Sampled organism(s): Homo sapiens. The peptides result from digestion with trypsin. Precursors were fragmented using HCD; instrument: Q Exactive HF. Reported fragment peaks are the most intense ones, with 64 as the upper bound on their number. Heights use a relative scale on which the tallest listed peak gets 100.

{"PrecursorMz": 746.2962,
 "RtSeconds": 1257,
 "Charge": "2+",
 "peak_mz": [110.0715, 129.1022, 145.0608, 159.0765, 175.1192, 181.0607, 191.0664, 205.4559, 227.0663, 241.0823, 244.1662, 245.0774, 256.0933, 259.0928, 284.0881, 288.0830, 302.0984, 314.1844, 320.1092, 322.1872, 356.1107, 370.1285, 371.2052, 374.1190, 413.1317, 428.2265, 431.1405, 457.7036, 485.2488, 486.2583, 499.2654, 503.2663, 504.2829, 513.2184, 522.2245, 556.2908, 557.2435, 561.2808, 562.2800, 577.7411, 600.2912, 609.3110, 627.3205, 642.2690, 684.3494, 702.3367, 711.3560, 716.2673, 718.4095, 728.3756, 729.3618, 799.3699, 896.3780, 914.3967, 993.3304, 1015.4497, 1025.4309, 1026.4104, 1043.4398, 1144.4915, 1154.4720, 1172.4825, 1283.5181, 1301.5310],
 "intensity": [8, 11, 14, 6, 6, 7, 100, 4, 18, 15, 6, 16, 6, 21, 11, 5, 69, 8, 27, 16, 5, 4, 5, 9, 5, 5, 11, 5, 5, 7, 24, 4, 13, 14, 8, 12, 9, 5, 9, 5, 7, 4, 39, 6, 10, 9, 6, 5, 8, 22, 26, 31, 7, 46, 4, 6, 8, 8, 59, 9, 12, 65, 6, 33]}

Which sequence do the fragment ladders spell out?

With a charge of 2+, the precursor at m/z 746.2962 amounts to 1490.578 Da as a neutral molecule.

y series, read from the C-terminus, beginning at water plus a proton (19.018):
y1 191.0664: +172.0486 = D(+57.02)
y2 320.1092: +129.0428 = E
y? 993.3304: +673.2212 = a stretch of undetermined residues
MH+ minus the last y ion: 498.25 = a stretch of undetermined residues

The b ladder begins at 1.007 (a proton) and is read from the N-terminus:
b? 314.1844: +313.1771 = a stretch of undetermined residues
b? 371.2052: +57.0208 = G
b? 428.2265: +57.0213 = G
b? 499.2654: +71.0389 = A
b? 556.2908: +57.0254 = G
b? 627.3205: +71.0297 = A
b? 684.3494: +57.0289 = G
b? 799.3699: +115.0205 = D
b? 914.3967: +115.0268 = D
b? 1043.4398: +129.0431 = E
b? 1172.4825: +129.0427 = E
b? 1301.5310: +129.0485 = E
Last b -> MH+ - H2O (whole peptide): 172.04 = D(+57.02)

These steps get as far as <313.1771>GGAGAGDDEEED[Carbamidomethyl], leaving the gaps open.

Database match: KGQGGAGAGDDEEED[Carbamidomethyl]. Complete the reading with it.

- KGQ: calculated 313.175, observed 313.1771
Total: 1490.576 Da calculated, 1490.578 Da from the precursor.

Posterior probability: 90%
Identified fragments:
| m/z | ion |
|---|---|
| 191.0664 | y1 |
| 302.0984 | y2-H2O |
| 1172.4825 | b13 |
| 1043.4398 | b12 |
| 914.3967 | b11 |
| 627.3205 | b8 |
| 1301.5310 | b14 |
| 799.3699 | b10 |
| 320.1092 | y2 |
| 499.2654 | b6 |
| 259.0928 | internal-EE |
| 227.0663 | internal-DE-H2O |
| 245.0774 | internal-DE |
| 241.0823 | internal-EE-H2O |
| 513.2184 | b12-H2O++ |
| 1154.4720 | b13-H2O |
| 556.2908 | b7 |
| 431.1405 | y3-H2O |
| 684.3494 | b9 |
| 1144.4915 | a13 |
| 374.1190 | internal-DEE |
| 314.1844 | b3 |
| 1025.4309 | b12-H2O |
| 522.2245 | b12++ |
| 1026.4104 | b12-NH3 |
| 896.3780 | b11-H2O |
| 1283.5181 | b14-H2O |
| 1015.4497 | a12 |
| 642.2690 | b14-H2O++ |
| 356.1107 | internal-DEE-H2O |
| 457.7036 | b11++ |
| 428.2265 | b5 |
| 371.2052 | b4 |
| 577.7411 | b13-H2O++ |
| 288.0830 | internal-GDD |
| 609.3110 | b8-H2O |
| 993.3304 | y9 |